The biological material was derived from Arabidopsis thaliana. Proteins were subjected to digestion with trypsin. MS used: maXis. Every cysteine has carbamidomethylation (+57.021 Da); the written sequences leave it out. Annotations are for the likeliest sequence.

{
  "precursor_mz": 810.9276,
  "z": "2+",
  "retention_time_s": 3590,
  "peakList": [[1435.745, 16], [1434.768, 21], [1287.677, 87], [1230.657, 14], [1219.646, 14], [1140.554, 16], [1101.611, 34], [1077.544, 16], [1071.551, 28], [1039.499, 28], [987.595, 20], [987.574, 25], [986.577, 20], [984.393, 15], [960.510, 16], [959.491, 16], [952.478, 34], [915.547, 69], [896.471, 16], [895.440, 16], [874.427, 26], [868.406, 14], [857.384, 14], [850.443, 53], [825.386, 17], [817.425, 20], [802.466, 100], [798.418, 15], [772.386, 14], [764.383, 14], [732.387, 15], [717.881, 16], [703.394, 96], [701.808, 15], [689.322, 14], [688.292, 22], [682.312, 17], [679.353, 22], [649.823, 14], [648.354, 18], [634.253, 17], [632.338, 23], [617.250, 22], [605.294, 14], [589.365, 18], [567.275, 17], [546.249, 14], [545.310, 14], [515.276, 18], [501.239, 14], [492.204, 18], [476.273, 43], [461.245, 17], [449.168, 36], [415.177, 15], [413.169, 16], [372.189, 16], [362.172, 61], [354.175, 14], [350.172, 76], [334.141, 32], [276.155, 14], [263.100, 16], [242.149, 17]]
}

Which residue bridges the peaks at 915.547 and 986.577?
The step is 71.030; alanine (A) has residue mass 71.037 and matches it.

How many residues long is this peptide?
15 residues.

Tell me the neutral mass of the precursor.
It is 1619.841 Da, since (m/z − 1.00728) × 2 gives that value.

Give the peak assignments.
802.466 = y7; 703.394 = y6; 1287.677 = y12; 915.547 = y8; 476.273 = y4; 449.168 = int(FGED); 1101.611 = y10; 334.141 = int(FGE); 987.574 = y9 isotope; 617.250 = b6-H2O; 688.292 = b7-H2O; 1434.768 = y13; 986.577 = y9; 589.365 = y5; 717.881 = y13²⁺; 1230.657 = y11; 276.155 = y2

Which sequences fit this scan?
- SVFGEDALVNLSIEK (99%)

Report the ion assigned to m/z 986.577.
The annotation at m/z 986.577 is y9, which stands for the last 9 residues (ALVNLSIEK), charge 1+.

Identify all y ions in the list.
y2, y4, y5, y6, y7, y8, y9, y10, y11, y12 and y13.